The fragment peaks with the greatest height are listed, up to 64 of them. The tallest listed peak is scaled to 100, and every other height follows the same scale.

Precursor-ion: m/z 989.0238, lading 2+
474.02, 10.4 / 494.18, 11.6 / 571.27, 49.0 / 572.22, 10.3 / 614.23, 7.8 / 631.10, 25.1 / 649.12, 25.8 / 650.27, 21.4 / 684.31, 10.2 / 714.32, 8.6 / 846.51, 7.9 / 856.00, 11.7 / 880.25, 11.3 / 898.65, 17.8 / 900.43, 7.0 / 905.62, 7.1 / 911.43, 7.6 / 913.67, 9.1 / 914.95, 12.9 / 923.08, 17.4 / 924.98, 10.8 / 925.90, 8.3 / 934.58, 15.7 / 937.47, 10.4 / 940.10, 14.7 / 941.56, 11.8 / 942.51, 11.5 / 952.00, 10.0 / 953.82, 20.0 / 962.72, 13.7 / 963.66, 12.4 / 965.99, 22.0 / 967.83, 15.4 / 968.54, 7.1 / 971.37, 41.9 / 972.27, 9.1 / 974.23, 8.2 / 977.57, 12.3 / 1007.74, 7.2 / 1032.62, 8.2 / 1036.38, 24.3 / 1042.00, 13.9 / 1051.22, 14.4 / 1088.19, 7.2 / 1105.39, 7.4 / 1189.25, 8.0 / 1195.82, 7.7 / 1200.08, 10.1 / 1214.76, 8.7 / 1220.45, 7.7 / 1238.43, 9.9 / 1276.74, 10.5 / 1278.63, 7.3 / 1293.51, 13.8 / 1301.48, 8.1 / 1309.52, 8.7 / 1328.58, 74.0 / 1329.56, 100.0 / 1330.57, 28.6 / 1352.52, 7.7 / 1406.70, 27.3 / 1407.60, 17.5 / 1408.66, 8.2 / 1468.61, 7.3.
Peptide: GYVETVPQLQVIGVGFDR [good]
PTMs: none; Theoretical neutral mass: 1976.0367 Da; Intensity explained: 16%; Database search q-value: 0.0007; Neutral mass: 1976.033 Da
What each peak is: 494.18 y4, 631.10 b6-H2O, 649.12 b6, 714.32 y13²⁺, 846.51 a8, 1309.52 b12-H2O, 1328.58 y12

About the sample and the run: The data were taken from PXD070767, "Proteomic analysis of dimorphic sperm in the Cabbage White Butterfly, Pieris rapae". Source organism: Pieris rapae rapae. Experimental condition: health: wild-caught adult male. Proteolysis was carried out with trypsin. Note that the data were acquired on Orbitrap Fusion Lumos with CID fragmentation. Fragment tolerance: 0.5 m/z.